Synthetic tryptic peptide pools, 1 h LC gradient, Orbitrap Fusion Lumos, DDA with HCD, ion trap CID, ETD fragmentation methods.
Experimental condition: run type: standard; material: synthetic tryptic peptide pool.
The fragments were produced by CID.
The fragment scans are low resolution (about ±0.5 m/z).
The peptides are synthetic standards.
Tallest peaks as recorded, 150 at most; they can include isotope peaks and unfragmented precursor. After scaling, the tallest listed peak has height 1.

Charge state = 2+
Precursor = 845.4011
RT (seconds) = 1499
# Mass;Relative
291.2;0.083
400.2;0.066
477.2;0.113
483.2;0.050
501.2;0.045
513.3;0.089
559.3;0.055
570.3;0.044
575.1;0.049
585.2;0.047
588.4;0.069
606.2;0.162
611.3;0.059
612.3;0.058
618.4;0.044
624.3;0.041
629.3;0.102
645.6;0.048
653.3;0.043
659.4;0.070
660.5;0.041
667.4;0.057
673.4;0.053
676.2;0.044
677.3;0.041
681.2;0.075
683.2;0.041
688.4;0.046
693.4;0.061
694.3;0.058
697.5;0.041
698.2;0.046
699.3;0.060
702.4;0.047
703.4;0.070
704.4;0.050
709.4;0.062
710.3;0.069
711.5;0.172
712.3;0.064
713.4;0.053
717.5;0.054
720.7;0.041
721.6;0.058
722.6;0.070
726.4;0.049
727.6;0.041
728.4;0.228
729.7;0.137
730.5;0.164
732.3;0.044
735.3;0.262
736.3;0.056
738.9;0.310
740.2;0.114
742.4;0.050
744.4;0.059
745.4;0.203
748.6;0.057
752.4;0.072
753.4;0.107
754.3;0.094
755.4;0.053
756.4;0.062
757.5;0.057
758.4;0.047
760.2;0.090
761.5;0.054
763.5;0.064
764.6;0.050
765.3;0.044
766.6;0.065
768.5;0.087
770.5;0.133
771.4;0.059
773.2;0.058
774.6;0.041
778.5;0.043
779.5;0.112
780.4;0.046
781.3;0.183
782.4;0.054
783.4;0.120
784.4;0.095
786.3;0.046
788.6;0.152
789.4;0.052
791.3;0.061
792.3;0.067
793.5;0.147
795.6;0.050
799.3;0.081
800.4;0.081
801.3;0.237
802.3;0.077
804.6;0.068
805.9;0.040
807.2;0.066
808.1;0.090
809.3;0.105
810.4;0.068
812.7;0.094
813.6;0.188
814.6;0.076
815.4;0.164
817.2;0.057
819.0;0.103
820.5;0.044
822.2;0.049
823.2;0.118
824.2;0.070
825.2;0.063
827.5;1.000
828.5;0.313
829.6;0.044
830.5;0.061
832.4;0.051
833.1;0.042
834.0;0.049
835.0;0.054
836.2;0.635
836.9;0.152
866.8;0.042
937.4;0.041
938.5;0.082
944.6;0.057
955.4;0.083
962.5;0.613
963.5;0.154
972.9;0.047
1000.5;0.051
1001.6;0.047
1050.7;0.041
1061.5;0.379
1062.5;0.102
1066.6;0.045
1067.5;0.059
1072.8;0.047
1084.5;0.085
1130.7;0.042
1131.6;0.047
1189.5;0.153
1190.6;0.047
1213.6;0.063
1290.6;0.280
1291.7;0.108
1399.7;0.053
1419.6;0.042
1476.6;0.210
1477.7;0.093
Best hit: NVGETQVNLEEGESGK (confidence 0.99)
Elemental formula: C68H112N20O30 | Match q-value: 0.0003 | Measured neutral mass: 1688.788 Da | Peptide ends: one end was not made by the enzyme | Order not fixed by the main ion series: N8-L9, G12-E13, S14-K16
Fragment matches:
  291.2 y3
  400.2 b4
  477.2 y5
  483.2 b5-H2O
  501.2 b5
  606.2 y6
  611.3 b6-H2O
  629.3 b6
  711.5 b7-NH3
  712.3 b7-NH3 isotope
  728.4 b7
  735.3 y7
  736.3 y7 isotope
  738.9 y14^2
  779.5 y15-H2O^2
  788.6 y15^2
  836.2 p-H2O^2
  937.4 b9-H2O
  938.5 b9-NH3
  955.4 b9
  962.5 y9
  963.5 y9 isotope
  1061.5 y10
  1062.5 y10 isotope
  1066.6 b10-H2O
  1067.5 b10-NH3
  1084.5 b10
  1189.5 y11
  1190.6 y11 isotope
  1213.6 b11
  1290.6 y12
  1291.7 y12 isotope
  1419.6 y13
  1476.6 y14
  1477.7 y14 isotope